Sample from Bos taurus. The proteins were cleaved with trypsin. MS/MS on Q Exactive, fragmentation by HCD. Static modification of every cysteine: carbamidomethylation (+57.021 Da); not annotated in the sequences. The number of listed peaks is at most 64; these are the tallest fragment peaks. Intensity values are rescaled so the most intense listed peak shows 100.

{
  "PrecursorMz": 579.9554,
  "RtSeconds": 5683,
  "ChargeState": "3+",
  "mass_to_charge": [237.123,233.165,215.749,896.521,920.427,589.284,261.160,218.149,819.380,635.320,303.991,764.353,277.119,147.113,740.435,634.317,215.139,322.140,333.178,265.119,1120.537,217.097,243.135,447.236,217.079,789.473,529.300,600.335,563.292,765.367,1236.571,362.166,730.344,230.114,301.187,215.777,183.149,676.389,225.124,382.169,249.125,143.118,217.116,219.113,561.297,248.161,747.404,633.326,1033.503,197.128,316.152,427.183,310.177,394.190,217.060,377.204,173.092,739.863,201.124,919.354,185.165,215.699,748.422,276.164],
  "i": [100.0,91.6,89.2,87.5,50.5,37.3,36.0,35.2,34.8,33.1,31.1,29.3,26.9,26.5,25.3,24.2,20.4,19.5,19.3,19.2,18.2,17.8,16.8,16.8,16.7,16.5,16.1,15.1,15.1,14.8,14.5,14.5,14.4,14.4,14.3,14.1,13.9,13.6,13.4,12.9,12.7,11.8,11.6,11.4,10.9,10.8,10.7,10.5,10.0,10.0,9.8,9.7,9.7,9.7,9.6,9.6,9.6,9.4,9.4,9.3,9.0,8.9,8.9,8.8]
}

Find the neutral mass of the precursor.
Mass (neutral) 1736.844 Da, computed as (m/z − 1.00728) × 3.

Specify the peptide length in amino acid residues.
It has 14 residues.

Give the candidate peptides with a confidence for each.
LFELDSLTGEWHYK
Estimated confidence: 99%

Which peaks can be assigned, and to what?
| m/z | ion |
|---|---|
| 147.113 | y1 |
| 233.165 | a2 |
| 261.160 | b2 |
| 310.177 | y2 |
| 316.152 | LDS internal |
| 447.236 | y3 |
| 730.344 | y12-H2O^2 |
| 819.380 | y6 |
| 920.427 | y7 |
| 1033.503 | y8 |
| 1120.537 | y9 |

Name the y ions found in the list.
y1, y2, y3, y6, y7, y8 and y9.

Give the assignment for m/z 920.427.
The signal at m/z 920.427 is annotated y7: the last 7 residues (TGEWHYK), charge 1+.